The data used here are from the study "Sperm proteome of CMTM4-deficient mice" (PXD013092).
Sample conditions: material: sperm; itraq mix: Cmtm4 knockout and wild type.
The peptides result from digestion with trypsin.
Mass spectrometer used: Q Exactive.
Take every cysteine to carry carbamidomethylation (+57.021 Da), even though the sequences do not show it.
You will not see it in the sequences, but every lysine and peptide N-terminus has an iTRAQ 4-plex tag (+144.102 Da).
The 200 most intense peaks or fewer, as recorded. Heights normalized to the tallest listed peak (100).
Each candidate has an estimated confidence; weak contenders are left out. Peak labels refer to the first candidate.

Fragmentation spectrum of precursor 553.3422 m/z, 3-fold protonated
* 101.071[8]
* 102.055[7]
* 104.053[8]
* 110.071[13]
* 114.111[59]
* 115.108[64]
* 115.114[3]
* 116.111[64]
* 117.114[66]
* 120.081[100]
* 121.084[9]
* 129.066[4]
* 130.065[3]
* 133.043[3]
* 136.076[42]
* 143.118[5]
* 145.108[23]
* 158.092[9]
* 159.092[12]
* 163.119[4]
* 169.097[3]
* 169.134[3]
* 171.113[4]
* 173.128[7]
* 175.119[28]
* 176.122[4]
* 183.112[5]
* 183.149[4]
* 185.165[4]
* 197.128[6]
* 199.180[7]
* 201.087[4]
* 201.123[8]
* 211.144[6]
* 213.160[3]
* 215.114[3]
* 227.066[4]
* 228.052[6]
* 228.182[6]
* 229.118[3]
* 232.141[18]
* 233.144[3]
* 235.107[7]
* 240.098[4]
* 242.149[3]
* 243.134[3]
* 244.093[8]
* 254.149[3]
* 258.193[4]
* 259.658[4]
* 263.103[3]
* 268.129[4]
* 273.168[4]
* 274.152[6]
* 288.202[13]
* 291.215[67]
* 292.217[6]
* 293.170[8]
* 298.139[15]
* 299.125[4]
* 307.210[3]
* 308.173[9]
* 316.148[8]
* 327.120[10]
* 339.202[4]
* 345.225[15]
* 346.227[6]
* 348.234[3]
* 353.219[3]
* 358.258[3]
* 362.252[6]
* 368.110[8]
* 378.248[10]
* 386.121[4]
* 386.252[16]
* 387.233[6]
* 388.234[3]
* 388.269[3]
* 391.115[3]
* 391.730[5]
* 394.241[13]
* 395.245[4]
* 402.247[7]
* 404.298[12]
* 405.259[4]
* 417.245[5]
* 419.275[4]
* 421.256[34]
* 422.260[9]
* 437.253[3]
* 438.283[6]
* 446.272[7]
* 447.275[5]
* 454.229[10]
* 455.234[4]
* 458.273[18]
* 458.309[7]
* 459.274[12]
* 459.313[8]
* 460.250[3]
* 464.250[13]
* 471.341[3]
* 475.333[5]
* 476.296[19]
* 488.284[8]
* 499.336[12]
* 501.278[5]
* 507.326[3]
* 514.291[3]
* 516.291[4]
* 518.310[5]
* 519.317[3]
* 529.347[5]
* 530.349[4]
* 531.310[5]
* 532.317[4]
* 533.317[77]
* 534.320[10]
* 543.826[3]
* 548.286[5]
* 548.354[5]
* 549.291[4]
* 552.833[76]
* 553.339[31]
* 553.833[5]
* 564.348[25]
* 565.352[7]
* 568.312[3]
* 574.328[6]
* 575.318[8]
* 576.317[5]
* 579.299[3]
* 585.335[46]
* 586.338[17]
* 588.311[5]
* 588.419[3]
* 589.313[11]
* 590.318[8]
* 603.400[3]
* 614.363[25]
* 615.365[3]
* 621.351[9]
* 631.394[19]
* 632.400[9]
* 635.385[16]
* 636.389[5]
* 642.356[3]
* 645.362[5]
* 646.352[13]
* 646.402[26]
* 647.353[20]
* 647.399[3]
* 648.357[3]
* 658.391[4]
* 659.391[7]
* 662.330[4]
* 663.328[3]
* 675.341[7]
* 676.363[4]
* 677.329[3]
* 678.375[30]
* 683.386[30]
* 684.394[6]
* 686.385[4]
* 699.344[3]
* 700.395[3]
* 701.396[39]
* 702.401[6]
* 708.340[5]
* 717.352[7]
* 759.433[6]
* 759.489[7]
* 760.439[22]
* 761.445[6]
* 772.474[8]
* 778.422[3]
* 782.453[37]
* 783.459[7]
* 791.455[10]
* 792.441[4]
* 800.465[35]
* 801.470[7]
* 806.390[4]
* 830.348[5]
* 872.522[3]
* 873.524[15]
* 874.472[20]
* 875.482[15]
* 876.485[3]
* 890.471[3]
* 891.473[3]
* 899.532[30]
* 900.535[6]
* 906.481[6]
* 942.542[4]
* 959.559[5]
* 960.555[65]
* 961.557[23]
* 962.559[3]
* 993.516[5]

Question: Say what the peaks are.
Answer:
y1 +K 291.215
y2 +Q 419.275
y3 +G 476.296
y4 +G 533.317
y5 +L 646.402
y6 +I 759.489
b2 +GA 273.168
b3 +L 386.252
b4 +L 499.336
b5 +D 614.363
b6 +S 701.396
b7 +V 800.465
b8 +V 899.532
y2-NH3 402.247
y4-NH3 516.291
b6-H2O 683.386
b7-H2O 782.453
a3 358.258
a4 471.341
a7 772.474
precursor³⁺ 553.339
LDS-H2O internal 298.139
LDS internal 316.148
immonium Q 101.071
intact tag 145.108
tag reporter 114.111
tag reporter 115.108
tag reporter 115.114
tag reporter 116.111
tag reporter 117.114
y1+i 292.217
y4+i 534.320
b5+i 615.365
b6-H2O+i 684.394
b6+i 702.401
b7-H2O+i 783.459
b7+i 801.470
b8+i 900.535

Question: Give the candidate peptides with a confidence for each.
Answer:
#1 GALLDSVVILGGQK, probability 0.99

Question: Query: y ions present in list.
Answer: y1, y2, y3, y4, y5 and y6.

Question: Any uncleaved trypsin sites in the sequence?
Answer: No site was missed.

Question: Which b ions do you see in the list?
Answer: b2, b3, b4, b5, b6, b7 and b8.

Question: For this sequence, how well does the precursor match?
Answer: Taking 553.3412 as the calculated m/z, the error equals +1.8 ppm.